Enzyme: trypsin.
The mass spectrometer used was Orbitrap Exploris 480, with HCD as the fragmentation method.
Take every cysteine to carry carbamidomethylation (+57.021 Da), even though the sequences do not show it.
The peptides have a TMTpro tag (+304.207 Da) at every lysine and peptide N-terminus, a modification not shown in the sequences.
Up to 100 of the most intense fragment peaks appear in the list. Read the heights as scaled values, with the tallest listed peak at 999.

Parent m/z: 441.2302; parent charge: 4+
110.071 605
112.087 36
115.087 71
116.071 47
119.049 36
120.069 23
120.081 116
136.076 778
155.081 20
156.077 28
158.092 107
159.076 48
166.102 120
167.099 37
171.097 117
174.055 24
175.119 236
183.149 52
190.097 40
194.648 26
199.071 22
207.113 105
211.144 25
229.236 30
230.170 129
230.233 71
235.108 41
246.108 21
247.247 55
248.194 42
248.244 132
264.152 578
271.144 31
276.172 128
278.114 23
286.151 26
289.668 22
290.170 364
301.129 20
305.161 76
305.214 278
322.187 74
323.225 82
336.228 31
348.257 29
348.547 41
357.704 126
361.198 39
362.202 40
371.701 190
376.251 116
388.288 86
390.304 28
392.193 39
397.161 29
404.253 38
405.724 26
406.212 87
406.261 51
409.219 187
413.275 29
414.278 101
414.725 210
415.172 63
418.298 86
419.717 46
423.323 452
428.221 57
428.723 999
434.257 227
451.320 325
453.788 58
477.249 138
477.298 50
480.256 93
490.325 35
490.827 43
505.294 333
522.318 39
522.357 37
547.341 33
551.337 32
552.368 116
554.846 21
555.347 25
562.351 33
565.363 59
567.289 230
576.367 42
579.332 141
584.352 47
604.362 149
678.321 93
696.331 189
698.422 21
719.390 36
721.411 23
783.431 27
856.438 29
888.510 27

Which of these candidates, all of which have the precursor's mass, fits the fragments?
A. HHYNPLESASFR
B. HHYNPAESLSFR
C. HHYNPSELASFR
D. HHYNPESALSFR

Pick A, HHYNPLESASFR.

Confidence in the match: 99%
Matched peaks: H immonium = 110.07 | R-NH3 immonium = 112.09 | F immonium = 120.08 | Y immonium = 136.08 | y1-NH3 = 158.09 | int SA = 159.08 | y1 = 175.12 | int PL-CO = 183.15 | int SF-CO = 207.11 | int PL = 211.14 | int SF = 235.11 | int SAS = 246.11 | int YN = 278.11 | b4^3 = 286.15 | b2^2 = 290.17 | int HY = 301.13 | y2-NH3 = 305.16 | whole tag = 305.21 | y2 = 322.19 | b3^2 = 371.70 | y3-NH3 = 392.19 | y3 = 409.22 | a1 = 414.28 | int HYN = 415.17 | b4-H2O^2 = 419.72 | b8^3 = 428.22 | b4^2 = 428.72 | b5^2 = 477.25 | y4 = 480.26 | a2 = 551.34 | y5 = 567.29 | b2 = 579.33 | y6-H2O = 678.32 | y6 = 696.33 | b4 = 856.44